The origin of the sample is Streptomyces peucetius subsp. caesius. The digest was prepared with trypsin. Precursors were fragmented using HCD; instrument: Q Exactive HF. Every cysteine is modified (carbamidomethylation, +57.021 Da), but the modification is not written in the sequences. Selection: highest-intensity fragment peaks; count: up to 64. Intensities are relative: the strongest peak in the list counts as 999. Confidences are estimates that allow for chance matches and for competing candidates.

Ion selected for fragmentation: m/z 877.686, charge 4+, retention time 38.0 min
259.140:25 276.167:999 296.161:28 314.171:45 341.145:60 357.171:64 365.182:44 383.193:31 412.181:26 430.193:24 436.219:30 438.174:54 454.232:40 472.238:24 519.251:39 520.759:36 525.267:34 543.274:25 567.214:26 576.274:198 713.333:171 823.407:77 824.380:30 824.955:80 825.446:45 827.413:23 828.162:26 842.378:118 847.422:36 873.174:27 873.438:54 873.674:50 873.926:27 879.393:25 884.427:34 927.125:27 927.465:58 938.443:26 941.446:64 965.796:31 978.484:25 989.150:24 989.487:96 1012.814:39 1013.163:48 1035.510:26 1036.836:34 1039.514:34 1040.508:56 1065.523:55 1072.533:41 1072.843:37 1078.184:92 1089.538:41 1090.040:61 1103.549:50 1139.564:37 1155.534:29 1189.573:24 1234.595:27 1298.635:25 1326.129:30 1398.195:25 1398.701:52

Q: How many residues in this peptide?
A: Its length is 34 residues.

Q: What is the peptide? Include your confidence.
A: EALSAAADKGDTTVTVGVRPEHFDVVEHGAGDTR
Chance of being right: 0.99

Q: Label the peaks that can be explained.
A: y2 (276.167); y5 (519.251); y6 (576.274); y7 (713.333); y7^2 (357.171); y8 (842.378); y9 (941.446); y10 (1040.508); y10^2 (520.759); y11 (1155.534); y18^2 (989.487); y20^2 (1089.538); y22^2 (1189.573); y25^2 (1326.129); y25^3 (884.427); y26^3 (927.125); y28^3 (989.150); y29^3 (1012.814); y31^3 (1065.523); b3 (314.171); b5 (472.238); b6 (543.274); b22^2 (1103.549); b24^2 (1234.595); b24^3 (823.407); b27^2 (1398.195); b32^3 (1078.184); y2-NH3 (259.140); y8-H2O (824.380); b3-H2O (296.161); b4-H2O (383.193); b5-H2O (454.232); b6-H2O (525.267); precursor-H2O^4 (873.174); precursor-NH3^4 (873.438); y26^3 M+1 (927.465); y20^2 M+1 (1090.040); b27^2 M+1 (1398.701)

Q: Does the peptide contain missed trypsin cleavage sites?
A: 1 altogether: after K9.

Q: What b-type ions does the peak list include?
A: b3, b5, b6, b22, b24, b27 and b32.

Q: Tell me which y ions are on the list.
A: y2, y5, y6, y7, y8, y9, y10, y11, y18, y20, y22, y25, y26, y28, y29 and y31.